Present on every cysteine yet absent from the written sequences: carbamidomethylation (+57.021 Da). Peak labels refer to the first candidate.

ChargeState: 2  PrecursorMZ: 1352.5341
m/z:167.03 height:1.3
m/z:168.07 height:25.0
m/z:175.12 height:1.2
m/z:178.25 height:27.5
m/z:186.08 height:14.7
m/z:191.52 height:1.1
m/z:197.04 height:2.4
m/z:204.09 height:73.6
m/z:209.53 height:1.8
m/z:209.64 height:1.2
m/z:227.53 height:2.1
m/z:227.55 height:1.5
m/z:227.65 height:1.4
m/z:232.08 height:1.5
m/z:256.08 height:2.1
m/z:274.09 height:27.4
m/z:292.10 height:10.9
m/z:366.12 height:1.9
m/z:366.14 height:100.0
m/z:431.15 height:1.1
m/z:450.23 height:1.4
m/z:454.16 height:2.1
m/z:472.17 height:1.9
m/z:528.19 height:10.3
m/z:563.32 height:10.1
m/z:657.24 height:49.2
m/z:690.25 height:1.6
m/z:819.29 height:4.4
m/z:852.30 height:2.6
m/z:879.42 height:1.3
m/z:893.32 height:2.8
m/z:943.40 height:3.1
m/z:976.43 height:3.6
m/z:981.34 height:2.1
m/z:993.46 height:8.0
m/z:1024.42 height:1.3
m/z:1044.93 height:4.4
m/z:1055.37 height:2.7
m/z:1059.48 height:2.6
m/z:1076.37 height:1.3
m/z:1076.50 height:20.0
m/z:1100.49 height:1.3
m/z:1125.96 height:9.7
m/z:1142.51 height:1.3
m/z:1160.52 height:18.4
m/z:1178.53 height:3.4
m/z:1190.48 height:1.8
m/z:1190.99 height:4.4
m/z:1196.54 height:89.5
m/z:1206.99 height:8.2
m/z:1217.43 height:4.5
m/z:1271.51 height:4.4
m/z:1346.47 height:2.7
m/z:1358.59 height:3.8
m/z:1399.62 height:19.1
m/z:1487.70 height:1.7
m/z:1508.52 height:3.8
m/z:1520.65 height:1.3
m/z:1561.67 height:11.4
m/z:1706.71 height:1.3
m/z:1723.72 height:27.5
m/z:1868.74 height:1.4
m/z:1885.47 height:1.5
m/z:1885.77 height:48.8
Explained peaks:
y1 +R 175.12
y4 +SST 450.23
y5 +I 563.32
y8 +NSD 879.42
b4 431.15
HexNAc-2H2O oxonium 168.07
HexNAc-H2O oxonium 186.08
HexNAc oxonium 204.09
NeuAc-H2O oxonium 274.09
NeuAc oxonium 292.10
HexHexNAc oxonium 366.14
Hex2HexNAc oxonium 528.19
HexHexNAcNeuAc oxonium 657.24
Y5^2 943.40
Y0 993.46
Y1 1196.54
Y2 1399.62
Y3 1561.67
Y4 1723.72
Y5 1885.77
What it could be: {"N(+1710.60)NSDISSTR": 0.90}
Modified residues: an N-glycan of composition HexNAc3Hex5NeuAc1 on N1
Calculated mass: 2703.0500 Da
Matched intensity: 75%
Cleavages seen: 4 of 8
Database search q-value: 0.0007
From protein: Immunoglobulin heavy constant mu (IGHM, P01871)
Taxon: Homo sapiens
Measured neutral mass: 2703.054 Da
Order not shown by the fragments: N2-D4, S6-T8

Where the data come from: Sample species: Homo sapiens. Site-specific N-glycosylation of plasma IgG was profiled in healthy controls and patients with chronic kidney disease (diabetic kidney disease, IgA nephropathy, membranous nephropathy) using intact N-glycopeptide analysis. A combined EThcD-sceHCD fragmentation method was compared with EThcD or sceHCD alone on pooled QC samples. Digestion of the proteins employed trypsin. The spectra come from Orbitrap Fusion Lumos, and fragmentation was by HCD.